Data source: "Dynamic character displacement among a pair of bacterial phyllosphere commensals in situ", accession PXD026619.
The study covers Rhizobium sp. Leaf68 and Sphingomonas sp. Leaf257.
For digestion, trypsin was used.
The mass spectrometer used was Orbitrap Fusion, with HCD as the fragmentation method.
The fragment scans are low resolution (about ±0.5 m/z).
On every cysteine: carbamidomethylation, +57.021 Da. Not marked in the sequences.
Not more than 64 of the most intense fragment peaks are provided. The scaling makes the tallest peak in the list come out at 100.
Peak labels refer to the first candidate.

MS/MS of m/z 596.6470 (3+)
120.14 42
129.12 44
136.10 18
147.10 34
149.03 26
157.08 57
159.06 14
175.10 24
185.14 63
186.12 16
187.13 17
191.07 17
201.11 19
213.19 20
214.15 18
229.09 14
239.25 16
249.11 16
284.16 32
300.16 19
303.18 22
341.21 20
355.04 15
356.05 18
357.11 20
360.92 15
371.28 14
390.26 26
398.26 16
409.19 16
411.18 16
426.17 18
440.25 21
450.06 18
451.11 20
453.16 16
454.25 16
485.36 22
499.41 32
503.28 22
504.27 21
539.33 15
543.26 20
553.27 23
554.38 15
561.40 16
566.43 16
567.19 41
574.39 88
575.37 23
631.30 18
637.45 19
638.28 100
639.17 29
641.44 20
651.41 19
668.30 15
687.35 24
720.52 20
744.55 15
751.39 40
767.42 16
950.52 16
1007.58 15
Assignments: 175.10 [y(1)+ +R] | 453.16 [y(3)+ +MM[+15.9949]] | 567.19 [y(4)+ +N] | 638.28 [y(5)+ +A] | 751.39 [y(6)+ +I] | 561.40 [y(11)++] | 185.14 [b(2)+ +IA] | 284.16 [b(3)+ +V] | 553.27 [b(6)+ +IGV] | 398.26 [b(10)++] | 157.08 [a(2)+ or y(1)-H2O+] | 668.30 [b(16)++ or y(14)++] | 639.17 [y(5)+ isotope]
Hits: {"IAVIGVGGAGGNAIANMM[+15.9949]R": "uncertain", "IAVIGVGGAGGNAIANM[+15.9949]MR": "uncertain"}
The fragments leave the site open.